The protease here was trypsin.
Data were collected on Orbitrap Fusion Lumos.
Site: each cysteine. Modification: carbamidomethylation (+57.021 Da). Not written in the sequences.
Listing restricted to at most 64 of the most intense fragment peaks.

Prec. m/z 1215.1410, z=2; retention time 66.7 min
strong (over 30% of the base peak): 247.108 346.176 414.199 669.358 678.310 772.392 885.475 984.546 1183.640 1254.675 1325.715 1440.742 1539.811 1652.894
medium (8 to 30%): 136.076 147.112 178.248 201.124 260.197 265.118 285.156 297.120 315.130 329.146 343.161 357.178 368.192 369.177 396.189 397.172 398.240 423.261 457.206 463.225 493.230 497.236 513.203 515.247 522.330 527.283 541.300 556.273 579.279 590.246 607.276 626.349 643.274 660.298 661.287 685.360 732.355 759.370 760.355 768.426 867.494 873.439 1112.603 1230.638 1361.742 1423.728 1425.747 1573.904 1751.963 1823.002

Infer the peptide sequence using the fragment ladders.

The uncharged mass of the precursor at m/z 1215.1410 (2+) is 2428.267 Da.

The y ladder begins at 19.018 (water plus a proton) and is read from the C-terminus:
y1 147.112: +128.094 = K
y2 260.197: +113.085 = L/I
y3 423.261: +163.064 = Y
y4 522.330: +99.069 = V
y5 685.360: +163.030 = M(+31.99)
y6 772.392: +87.032 = S
y7 885.475: +113.083 = L/I
y8 984.546: +99.071 = V
y9 1112.603: +128.057 = Q
y10 1183.640: +71.037 = A
y11 1254.675: +71.035 = A
y12 1325.715: +71.040 = A
y13 1440.742: +115.027 = D
y14 1539.811: +99.069 = V
y15 1652.894: +113.083 = L/I
y16 1751.963: +99.069 = V
y17 1823.002: +71.039 = A
Remainder from the last y ion to MH+: 606.27 = a gap (residues unknown)

b ladder, starting at 1.007 for a proton, read from the N-terminus:
b2 265.118: +264.111 = possibly T + Y (order not shown)
b4 493.230: +228.112 = possibly D + L/I, or E + V, or M + P (order not shown)
b5 607.276: +114.046 = N
b6 678.310: +71.034 = A

So far the sequence reads [264.111][228.112]NAVLVDAAAQVLSM(diox)VYLK, with masses in place of the unread parts. L is written for L/I.

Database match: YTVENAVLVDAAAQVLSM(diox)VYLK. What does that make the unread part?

YT accounts for the 264.111 gap (calc. 264.111).
VE accounts for the 228.112 gap (calc. 228.111).
Total: 2428.256 Da calculated, 2428.267 Da from the precursor.

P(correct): 90%
Peaks accounted for:
- 136.076: immonium Y
- 147.112: y1
- 201.124: TV internal
- 247.108: b2-H2O
- 260.197: y2
- 265.118: b2
- 285.156: NAV internal
- 297.120: ENA-H2O internal
- 315.130: ENA internal
- 329.146: DAAA internal
- 343.161: VEN internal
- 346.176: b3-H2O
- 357.178: VDAA internal
- 398.240: NAVL internal
- 414.199: VENA internal
- 423.261: y3
- 463.225: VLSM(diox) internal
- 493.230: b4
- 513.203: SM(diox)VY internal
- 522.330: y4
- 579.279: a5
- 590.246: b5-NH3
- 607.276: b5
- 660.298: b6-H2O
- 661.287: b6-NH3
- 678.310: b6
- 685.360: y5
- 759.370: b7-H2O
- 760.355: b7-NH3
- 772.392: y6
- 873.439: b8-NH3
- 885.475: y7
- 984.546: y8
- 1112.603: y9
- 1183.640: y10
- 1254.675: y11
- 1325.715: y12
- 1423.728: y13-NH3
- 1440.742: y13
- 1539.811: y14
- 1652.894: y15
- 1751.963: y16
- 1823.002: y17